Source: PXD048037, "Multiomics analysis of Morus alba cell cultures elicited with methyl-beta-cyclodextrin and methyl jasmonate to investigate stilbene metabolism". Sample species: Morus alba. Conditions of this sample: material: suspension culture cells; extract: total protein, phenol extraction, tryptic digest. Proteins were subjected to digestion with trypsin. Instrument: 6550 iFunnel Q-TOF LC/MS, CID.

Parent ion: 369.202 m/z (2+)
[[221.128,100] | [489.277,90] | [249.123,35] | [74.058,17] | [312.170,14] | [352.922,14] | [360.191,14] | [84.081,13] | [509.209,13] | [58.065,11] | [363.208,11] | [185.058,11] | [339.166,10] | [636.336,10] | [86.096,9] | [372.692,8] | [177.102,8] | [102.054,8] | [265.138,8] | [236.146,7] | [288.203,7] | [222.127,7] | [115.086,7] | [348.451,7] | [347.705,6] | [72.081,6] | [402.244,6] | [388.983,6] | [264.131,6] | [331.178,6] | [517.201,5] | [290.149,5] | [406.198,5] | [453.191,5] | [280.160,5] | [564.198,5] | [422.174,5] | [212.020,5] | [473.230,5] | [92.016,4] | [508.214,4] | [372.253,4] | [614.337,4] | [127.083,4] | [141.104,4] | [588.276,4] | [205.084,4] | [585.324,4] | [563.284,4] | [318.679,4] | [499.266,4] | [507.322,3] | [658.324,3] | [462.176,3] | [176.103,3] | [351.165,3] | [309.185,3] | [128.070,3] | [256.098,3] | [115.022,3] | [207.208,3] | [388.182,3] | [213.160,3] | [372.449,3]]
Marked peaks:
imm. L/I: 86.10
a2: 221.13
b2: 249.12
y2: 288.20
y6²⁺: 318.68
precursor-H2O²⁺: 360.19
y5: 489.28
b6: 563.28
Rank 1: TFGSGLR - 0.80; else another sequence or form - 0.20
Neutral mass: 736.389 Da